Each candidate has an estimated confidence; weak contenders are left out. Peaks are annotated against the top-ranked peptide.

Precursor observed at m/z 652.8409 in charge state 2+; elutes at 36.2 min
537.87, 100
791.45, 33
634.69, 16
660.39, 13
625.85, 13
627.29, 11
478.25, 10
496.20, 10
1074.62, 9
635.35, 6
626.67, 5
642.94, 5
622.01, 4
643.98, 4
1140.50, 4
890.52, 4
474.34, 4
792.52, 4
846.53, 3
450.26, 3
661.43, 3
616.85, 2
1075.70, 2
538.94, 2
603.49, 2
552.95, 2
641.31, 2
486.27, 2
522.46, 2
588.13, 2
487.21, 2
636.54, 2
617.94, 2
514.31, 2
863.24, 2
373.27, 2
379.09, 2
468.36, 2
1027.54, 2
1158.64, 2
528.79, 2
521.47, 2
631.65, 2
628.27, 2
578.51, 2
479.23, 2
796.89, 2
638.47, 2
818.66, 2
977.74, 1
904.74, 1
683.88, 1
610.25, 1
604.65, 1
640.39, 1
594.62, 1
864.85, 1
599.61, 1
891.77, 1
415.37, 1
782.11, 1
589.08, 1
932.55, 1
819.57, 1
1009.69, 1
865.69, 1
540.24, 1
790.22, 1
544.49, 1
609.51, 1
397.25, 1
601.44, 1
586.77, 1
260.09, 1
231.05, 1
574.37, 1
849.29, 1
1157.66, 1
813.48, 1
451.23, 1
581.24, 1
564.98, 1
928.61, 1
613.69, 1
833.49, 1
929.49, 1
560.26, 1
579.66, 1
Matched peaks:
537.87  y10(2+)
791.45  y7
660.39  y6
627.29  b6-H2O
496.20  b5-H2O
1074.62  y10
1140.50  b11-H2O
890.52  y8
474.34  y4
792.52  y7+i
661.43  y6+i
1075.70  y10+i
603.49  y5
486.27  a5
628.27  b6-H2O+i
Possible peptides:
1. ETPSVMGETLIK | confident, 99%
Modified residues: none
Elemental formula: C56H97N13O20S
Calculated mass: 1303.6694 Da
Mass error: -1.6 ppm
Share of listed intensity explained: 55%
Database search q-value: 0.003
Protein match: Succinate--CoA ligase [ADP-forming] subunit alpha (sucD, P80865)
Protein positions: 275-286
Protein's organism: Bacillus subtilis

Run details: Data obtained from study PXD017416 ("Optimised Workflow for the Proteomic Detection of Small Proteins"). The specimen is from Bacillus subtilis subsp. subtilis str. 168. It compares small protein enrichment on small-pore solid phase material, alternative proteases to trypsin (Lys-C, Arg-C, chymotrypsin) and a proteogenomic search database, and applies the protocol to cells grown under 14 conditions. Recorded for this sample: strain: 168 trp+; material: cells (intracellular proteins); extract: Lys-C digest; method: LTQ Orbitrap Elite, CID. Digestion of the proteins employed trypsin. The experiment used CID for fragmentation. The fragment scans are low resolution (about ±0.5 m/z).